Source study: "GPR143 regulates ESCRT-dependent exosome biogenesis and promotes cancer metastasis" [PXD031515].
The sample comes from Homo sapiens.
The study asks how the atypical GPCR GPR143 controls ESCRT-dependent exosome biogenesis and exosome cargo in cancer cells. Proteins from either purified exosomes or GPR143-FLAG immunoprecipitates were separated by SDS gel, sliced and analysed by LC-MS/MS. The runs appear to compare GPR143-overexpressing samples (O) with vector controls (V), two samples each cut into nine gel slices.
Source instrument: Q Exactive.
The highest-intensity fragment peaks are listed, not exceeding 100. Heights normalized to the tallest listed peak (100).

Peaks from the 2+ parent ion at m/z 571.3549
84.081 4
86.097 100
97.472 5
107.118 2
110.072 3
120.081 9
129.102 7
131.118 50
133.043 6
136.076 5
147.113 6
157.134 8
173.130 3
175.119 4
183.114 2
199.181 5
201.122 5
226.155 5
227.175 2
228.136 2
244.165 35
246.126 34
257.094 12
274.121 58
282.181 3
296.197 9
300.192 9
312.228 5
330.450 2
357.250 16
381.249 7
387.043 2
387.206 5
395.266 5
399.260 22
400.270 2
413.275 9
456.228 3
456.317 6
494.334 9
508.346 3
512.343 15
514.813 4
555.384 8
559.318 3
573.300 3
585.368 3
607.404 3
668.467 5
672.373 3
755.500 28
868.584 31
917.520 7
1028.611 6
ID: LC[+57.0215]ISIVVLPK, almost certain, 99%
Mods: carbamidomethylation on C2; Monoisotopic mass: 1140.6941 Da; Intensity explained: 70%; Bond coverage: 9 of 9; Species: Homo sapiens; Neutral mass: 1140.695 Da; Order not shown by the fragments: none
Identified fragments: 147.113 [y1]; 244.165 [y2]; 357.250 [y3]; 456.317 [y4]; 555.384 [y5]; 668.467 [y6]; 755.500 [y7]; 868.584 [y8]; 1028.611 [y9]; 514.813 [y9^2]; 274.121 [b2]; 387.206 [b3]; 129.102 [y1-H2O]; 226.155 [y2-H2O]; 456.228 [b4-H2O]; 246.126 [a2]; 173.130 [internal-IS-CO]; 183.114 [internal-IS-H2O]; 201.122 [internal-IS]; 282.181 [internal-SIV-H2O]; 300.192 [internal-SIV]; 312.228 [internal-IVV]; 399.260 [internal-SIVV]; 413.275 [internal-ISIV]; 84.081 [imm(K-NH3)]; 86.097 [imm(L/I)]; 133.043 [imm(C(cam))]; 400.270 [internal-SIVV isotope]